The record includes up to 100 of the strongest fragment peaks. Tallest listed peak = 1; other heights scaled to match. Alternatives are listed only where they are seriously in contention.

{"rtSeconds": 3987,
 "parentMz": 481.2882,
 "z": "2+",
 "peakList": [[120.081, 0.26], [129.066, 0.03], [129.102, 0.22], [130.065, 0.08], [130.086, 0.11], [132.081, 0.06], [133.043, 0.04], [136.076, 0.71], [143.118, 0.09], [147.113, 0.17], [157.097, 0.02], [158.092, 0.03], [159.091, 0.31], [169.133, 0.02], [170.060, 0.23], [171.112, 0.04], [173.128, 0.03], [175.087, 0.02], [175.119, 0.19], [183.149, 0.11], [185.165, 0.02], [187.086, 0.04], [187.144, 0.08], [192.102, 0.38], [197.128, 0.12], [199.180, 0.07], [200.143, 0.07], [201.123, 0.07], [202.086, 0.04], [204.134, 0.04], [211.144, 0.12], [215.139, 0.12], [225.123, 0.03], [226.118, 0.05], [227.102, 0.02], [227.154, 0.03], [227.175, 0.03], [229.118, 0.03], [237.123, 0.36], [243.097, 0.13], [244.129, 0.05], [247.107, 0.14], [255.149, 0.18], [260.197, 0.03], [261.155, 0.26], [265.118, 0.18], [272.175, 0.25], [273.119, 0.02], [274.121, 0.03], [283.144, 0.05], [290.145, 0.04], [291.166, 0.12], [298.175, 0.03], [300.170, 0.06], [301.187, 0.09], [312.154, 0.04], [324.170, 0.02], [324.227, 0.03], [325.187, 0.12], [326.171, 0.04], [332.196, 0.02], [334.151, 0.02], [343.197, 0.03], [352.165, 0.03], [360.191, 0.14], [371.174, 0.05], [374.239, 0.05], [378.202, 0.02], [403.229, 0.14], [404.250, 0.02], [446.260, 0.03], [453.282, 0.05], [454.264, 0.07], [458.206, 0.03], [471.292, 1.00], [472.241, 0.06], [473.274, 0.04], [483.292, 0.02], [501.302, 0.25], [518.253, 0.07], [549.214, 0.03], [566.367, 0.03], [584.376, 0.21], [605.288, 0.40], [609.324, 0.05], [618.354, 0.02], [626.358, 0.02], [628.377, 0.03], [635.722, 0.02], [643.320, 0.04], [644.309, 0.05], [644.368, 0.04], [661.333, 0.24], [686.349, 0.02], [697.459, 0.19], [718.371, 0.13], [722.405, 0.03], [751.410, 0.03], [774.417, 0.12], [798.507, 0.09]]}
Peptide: YTIIPLNK
Match probability: 0.99
Could also be: none in contention
Chemical formula: C46H76N10O12; Monoisotopic mass: 960.5644 Da; Protein match: Structural maintenance of chromosomes protein 2 (SMC2, O95347); Location: 573-580; Organism: Homo sapiens; Neutral mass: 960.562 Da; Residues whose order the peaks leave open: none
Annotation: {"129.102": "y1-H2O", "130.086": "y1-NH3", "136.076": "imm Y", "147.113": "y1", "237.123": "a2", "244.129": "y2-NH3", "247.107": "b2-H2O", "261.155": "y2", "265.118": "b2", "324.227": "internal IIP", "325.187": "internal PLN", "360.191": "b3-H2O", "374.239": "y3", "378.202": "b3", "453.282": "y4-H2O", "454.264": "y4-NH3", "471.292": "y4", "473.274": "b4-H2O", "584.376": "y5", "697.459": "y6", "798.507": "y7"}

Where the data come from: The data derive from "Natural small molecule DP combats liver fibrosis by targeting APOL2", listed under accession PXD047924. The sample was prepared from Homo sapiens. Sample details: strain: LX-2; material: hepatic stellate cell lysate (in vitro labeling); comparison: 10 µM DP-PT probe versus 10 µM DP-PT probe plus 50 µM DP. Proteins were proteolysed with trypsin. Recorded with HCD fragmentation (instrument: Q Exactive).